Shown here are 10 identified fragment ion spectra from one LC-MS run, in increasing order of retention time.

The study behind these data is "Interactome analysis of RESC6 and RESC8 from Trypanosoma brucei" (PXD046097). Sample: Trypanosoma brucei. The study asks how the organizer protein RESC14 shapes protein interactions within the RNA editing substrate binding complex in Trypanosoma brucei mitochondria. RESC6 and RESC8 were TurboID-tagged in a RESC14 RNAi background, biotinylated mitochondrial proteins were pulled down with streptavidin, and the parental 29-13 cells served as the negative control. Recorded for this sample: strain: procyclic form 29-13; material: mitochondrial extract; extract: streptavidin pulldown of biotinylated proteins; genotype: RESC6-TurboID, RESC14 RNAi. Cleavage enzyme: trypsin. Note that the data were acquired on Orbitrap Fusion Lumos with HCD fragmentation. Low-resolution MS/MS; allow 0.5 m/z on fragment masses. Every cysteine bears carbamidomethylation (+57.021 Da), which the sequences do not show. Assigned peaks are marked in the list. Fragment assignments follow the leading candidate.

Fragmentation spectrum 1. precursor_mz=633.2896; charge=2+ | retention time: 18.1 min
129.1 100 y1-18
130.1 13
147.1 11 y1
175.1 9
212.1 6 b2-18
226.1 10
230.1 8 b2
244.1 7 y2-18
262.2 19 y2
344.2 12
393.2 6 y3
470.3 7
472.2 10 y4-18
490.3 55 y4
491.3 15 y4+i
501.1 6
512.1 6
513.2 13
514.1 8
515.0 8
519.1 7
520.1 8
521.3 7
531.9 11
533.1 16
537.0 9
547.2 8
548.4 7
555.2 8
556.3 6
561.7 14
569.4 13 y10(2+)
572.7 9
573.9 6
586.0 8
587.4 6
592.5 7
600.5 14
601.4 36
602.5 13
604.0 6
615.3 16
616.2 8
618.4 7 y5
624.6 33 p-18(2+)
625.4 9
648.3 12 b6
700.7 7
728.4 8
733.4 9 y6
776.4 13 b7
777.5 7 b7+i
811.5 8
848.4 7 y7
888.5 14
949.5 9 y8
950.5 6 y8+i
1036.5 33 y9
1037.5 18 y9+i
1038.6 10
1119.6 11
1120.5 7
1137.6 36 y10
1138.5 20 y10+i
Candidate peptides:
* KTSTDDQPMDK - 0.99

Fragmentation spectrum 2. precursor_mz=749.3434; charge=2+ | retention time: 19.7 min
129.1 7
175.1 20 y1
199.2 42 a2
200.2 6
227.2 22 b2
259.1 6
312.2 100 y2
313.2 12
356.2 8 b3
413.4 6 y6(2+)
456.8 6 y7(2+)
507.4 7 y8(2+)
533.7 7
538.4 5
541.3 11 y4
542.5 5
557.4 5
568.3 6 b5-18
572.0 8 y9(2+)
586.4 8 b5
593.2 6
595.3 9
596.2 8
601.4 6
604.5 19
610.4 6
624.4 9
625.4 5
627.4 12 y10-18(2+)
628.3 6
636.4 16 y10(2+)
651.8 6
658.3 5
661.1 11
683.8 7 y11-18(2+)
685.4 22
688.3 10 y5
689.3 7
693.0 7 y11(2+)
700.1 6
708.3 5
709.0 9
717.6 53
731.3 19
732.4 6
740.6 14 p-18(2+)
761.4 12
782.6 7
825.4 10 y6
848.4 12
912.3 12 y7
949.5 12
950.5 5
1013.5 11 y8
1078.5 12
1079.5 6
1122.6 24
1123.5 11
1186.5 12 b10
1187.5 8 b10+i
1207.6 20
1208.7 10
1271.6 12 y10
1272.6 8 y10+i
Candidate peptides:
* LIEETSHM[Oxidation]NDHR - 0.99

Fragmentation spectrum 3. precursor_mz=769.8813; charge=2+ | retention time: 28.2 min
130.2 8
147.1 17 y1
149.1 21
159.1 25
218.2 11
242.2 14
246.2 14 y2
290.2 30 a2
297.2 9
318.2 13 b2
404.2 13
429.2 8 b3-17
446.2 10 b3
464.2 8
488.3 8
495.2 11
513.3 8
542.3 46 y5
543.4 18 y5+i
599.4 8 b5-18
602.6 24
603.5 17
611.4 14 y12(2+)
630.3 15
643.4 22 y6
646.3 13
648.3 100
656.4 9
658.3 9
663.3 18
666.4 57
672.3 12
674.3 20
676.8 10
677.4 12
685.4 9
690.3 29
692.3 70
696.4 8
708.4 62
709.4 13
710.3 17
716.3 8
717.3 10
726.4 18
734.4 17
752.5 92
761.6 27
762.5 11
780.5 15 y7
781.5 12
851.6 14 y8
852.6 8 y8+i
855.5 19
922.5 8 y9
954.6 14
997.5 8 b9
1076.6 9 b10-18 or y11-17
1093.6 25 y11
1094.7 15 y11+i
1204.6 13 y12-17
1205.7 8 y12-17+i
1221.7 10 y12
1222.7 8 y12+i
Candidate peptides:
* WMQGNAAHTPAQVK - 0.99

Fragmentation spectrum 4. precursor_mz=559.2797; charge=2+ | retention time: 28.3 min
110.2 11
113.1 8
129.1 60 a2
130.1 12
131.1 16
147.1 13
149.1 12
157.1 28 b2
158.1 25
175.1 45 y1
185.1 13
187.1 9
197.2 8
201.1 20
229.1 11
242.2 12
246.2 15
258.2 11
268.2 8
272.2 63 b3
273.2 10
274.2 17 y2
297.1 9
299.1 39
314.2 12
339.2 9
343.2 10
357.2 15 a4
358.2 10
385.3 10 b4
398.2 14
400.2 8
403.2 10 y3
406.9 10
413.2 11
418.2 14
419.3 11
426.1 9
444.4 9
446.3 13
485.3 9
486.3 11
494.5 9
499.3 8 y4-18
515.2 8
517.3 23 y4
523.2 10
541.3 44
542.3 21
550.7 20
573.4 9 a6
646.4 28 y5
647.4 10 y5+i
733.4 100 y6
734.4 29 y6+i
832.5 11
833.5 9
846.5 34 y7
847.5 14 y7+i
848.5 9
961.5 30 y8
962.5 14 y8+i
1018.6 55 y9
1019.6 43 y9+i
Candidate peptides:
* VGDLSENEVR - 0.99

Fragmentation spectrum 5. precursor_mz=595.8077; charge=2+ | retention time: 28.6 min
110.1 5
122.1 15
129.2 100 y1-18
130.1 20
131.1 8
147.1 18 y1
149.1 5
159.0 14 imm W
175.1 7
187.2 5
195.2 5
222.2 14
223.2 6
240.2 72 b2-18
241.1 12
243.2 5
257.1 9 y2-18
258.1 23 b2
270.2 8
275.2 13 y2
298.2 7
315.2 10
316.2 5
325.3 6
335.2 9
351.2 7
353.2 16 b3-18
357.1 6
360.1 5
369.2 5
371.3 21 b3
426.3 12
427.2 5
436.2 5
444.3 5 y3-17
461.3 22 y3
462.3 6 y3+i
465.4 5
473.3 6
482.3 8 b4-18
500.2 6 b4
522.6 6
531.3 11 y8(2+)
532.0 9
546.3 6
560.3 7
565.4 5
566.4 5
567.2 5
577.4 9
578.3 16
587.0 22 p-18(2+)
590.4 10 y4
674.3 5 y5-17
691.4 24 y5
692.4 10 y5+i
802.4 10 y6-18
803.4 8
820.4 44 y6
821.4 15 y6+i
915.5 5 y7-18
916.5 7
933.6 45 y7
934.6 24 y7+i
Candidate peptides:
* EKIETEWQK - 0.99

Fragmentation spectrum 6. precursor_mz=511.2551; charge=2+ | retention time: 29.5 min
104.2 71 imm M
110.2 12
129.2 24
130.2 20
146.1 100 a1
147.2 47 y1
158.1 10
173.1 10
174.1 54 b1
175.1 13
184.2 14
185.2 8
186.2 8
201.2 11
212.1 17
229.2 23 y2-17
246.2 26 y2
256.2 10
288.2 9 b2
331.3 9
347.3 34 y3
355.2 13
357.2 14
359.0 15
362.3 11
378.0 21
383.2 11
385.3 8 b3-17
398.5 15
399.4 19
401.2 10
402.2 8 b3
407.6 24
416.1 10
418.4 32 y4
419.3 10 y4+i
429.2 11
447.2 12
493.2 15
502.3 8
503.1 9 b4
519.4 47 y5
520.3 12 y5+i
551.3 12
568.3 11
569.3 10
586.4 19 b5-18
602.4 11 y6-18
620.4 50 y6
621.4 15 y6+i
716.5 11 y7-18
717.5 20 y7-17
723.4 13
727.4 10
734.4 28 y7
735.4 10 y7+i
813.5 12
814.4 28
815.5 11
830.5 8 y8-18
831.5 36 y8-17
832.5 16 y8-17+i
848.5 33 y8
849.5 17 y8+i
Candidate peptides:
* [Acetyl]-MNNTTATVK - 0.99

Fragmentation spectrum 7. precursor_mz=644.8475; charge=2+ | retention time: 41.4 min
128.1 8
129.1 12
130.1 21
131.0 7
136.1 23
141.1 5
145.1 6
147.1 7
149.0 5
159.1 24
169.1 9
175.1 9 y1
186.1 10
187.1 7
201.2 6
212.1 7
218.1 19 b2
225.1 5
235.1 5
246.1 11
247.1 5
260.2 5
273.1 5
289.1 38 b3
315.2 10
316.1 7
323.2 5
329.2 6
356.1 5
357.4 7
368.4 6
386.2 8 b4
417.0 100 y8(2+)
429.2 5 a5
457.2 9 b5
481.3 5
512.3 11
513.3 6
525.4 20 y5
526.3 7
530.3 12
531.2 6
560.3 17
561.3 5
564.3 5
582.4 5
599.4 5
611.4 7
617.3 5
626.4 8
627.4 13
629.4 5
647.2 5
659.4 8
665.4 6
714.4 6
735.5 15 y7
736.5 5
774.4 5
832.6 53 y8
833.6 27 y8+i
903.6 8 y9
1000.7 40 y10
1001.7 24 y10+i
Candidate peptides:
* CGAPAPPLPPGVR - 0.99

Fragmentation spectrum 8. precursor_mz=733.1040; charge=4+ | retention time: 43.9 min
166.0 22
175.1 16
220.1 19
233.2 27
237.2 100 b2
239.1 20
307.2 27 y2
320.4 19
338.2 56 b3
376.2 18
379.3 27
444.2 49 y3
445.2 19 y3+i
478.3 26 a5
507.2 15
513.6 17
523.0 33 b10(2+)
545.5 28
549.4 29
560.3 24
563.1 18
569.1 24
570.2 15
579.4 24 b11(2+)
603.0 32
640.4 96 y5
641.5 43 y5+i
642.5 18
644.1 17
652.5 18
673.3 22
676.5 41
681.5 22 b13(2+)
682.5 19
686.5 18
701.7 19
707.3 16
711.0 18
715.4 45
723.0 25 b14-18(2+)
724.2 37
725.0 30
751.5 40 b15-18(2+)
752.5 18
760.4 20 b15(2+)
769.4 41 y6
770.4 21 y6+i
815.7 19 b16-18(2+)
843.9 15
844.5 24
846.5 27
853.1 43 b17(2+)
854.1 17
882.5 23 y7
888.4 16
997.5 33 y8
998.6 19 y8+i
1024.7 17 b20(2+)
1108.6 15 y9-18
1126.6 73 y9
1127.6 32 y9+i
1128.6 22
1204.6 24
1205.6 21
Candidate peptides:
* VHTPANATHDIFGTGQGVEDIEPVHCK - 0.99

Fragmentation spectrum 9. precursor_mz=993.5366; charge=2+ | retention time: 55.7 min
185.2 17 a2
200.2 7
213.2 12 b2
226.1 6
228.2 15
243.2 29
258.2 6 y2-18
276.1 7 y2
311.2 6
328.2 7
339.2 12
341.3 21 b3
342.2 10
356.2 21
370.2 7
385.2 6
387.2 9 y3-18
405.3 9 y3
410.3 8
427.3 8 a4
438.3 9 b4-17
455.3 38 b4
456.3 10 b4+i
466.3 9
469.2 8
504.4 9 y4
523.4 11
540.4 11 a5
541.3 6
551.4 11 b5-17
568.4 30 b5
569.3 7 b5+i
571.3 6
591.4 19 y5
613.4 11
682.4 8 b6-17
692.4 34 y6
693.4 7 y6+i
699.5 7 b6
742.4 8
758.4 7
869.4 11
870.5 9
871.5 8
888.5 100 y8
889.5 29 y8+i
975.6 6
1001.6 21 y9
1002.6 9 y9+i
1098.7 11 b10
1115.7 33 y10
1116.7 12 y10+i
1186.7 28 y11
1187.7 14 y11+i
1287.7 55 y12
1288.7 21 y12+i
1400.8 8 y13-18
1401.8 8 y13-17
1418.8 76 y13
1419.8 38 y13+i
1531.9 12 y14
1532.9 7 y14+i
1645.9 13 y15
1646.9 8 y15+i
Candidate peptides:
* LVQNIMTANLPVTSVEEK - 0.99

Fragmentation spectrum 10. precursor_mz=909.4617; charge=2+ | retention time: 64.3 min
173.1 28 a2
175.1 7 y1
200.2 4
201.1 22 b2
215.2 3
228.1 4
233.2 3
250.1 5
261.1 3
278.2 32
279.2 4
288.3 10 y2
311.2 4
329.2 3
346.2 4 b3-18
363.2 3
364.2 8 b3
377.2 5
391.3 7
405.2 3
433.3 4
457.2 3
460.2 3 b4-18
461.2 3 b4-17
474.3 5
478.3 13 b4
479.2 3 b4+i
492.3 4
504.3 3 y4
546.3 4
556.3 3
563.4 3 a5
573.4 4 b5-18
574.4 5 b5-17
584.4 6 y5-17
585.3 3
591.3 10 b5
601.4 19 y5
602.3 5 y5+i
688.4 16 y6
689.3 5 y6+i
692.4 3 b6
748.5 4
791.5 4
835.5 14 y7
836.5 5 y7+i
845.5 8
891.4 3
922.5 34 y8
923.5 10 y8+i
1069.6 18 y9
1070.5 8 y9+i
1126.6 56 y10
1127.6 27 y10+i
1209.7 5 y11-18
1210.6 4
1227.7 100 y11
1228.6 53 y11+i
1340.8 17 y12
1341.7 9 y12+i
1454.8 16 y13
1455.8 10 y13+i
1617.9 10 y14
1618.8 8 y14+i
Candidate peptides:
* TVYNITGFSFSPSELR - 0.99